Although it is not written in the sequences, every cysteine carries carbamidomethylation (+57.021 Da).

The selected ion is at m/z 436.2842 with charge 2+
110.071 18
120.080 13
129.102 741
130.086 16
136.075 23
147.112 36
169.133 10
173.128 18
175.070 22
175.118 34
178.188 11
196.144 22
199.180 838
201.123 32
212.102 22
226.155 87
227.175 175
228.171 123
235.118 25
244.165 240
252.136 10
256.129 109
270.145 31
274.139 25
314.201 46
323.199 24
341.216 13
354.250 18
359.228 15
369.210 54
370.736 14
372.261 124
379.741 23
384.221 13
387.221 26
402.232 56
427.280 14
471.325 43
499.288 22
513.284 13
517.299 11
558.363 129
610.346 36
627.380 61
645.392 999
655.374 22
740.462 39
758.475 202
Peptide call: LLSSVKPK
Certainty: 99%
Also possible: nothing close
Modifications: none | Monoisotopic mass: 870.5539 Da | Precursor error: -0.0 ppm | Share of listed intensity explained: 90% | Bond coverage: 7 of 7 | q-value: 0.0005 | Measured neutral mass: 870.554 Da
Marked peaks: y1-18 = 129.102, y1-17 = 130.086, y1 = 147.112, internal LS-28 = 173.128, internal SS = 175.070, a2 = 199.180, internal LS = 201.123, y2-18 = 226.155, b2 = 227.175, internal VK = 228.171, y2 = 244.165, internal SSV-18 = 256.129, internal SSV = 274.139, y6(2+) = 323.199, y3-18 = 354.250, y7-18(2+) = 370.736, y3 = 372.261, y7(2+) = 379.741, internal LSSV = 387.221, internal SSVK = 402.232, parent-18(2+) = 427.280, y4 = 471.325, y5 = 558.363, y6-18 = 627.380, y6 = 645.392, y7-18 = 740.462, y7 = 758.475

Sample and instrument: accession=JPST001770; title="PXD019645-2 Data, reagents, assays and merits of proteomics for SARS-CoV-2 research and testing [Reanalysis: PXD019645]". Cleaved with trypsin. Spectra from Orbitrap Fusion Lumos.